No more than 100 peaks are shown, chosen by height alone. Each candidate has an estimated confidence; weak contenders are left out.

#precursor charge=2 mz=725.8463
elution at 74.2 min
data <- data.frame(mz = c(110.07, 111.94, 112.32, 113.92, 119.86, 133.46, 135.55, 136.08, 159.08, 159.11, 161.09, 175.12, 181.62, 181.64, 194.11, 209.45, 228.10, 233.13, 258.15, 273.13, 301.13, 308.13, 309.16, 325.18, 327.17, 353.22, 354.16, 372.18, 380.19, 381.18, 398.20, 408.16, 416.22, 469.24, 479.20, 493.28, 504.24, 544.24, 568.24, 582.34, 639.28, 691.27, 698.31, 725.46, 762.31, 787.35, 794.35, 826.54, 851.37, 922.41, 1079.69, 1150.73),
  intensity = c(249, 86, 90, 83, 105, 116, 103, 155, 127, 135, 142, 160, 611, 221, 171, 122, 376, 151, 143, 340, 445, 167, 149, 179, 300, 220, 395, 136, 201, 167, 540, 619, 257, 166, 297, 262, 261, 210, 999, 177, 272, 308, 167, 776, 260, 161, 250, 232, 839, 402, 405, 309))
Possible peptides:
- SASVALAPDAPYM(ox)AA	high
Chemical formula: C63H99N15O22S | Mass error: -2.0 ppm | Observed mass: 1449.678 Da | Cleavage: one end was not made by the enzyme | Residues whose order the peaks leave open: S1-A2, S3-A5, P8-D9, P11-Y12
Peak annotations:
| m/z | ion |
|---|---|
| 568.24 | y5 |
| 851.37 | y8 |
| 408.16 | PYM(ox) internal |
| 398.20 | b5-18 |
| 922.41 | y9 |
| 228.10 | b3-18 |
| 691.27 | PDAPYM(ox) internal |
| 327.17 | b4-18 |
| 479.20 | APYM(ox) internal |
| 639.28 | y6 |
| 504.24 | y5-64 |
| 416.22 | b5 |
| 353.22 | ALAP internal |
| 544.24 | PDAPY internal |
| 582.34 | b7-18 |
| 308.13 | y3 |
| 136.08 | Imm-Y |
| 258.15 | ASV internal |
| 161.09 | y2 |
| 159.08 | b2 |

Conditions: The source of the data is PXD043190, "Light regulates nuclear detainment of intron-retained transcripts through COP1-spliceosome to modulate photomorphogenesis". Organism: Arabidopsis thaliana. The sample: genotype: DCS2 overexpression (YFP tag); treatment: immunoprecipitation bait DCS2 (YFP tag). The enzyme used for digestion was trypsin. Instrument used: Orbitrap Fusion. Fragmentation used: HCD.